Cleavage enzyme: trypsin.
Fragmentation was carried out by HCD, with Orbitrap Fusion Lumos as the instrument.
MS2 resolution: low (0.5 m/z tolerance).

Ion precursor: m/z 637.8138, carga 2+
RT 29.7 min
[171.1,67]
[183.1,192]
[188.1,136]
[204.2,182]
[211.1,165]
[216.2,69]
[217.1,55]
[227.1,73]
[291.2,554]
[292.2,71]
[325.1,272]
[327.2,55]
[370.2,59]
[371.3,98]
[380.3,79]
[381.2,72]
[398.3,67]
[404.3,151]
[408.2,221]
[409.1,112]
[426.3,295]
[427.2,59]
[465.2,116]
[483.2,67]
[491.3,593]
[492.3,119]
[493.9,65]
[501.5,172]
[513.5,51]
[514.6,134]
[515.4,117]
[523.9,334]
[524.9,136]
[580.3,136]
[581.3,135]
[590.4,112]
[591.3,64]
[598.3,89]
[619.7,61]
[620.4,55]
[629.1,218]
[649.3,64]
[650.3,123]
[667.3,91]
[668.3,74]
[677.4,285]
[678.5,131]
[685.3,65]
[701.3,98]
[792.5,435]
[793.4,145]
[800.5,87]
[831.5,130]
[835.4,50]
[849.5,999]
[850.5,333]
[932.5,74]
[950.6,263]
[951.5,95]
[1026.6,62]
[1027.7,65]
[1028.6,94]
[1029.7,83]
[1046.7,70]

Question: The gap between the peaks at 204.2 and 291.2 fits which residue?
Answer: Between the peaks lies a gap of 87.0, matching serine (S), for which the residue mass is 87.0.

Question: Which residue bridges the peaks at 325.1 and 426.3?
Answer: The separation is 101.2, consistent with threonine (T) at residue mass 101.0.

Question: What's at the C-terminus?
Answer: Lysine (K).

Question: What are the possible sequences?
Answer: [-17.0265]-QVNTGDSVSLSGK [0.99]

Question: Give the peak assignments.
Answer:
a2	183.1
y2	204.2
b2	211.1
y3	291.2
b3	325.1
a4	398.3
y4	404.3
b4-H2O	408.2
b4	426.3
b4 13C	427.2
b5-H2O	465.2
b5	483.2
y5	491.3
y5 13C	492.3
y11-H2O 2+	523.9
b6-H2O	580.3
y6	590.4
b6	598.3
precursor-H2O 2+	629.1
b7-H2O	667.3
y7	677.4
y7 13C	678.5
b7	685.3
y8	792.5
y8 13C	793.4
y9-H2O	831.5
y9	849.5
y9 13C	850.5
y10-H2O	932.5
y10	950.6
y10 13C	951.5

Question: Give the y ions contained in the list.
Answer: y2, y3, y4, y5, y6, y7, y8, y9 and y10.

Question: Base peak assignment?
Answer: m/z 849.5: y9, the last 9 residues (GDSVSLSGK), charge 1+.

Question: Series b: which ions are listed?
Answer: b2, b3, b4, b5, b6 and b7.

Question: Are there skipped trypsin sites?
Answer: Missed sites: 0.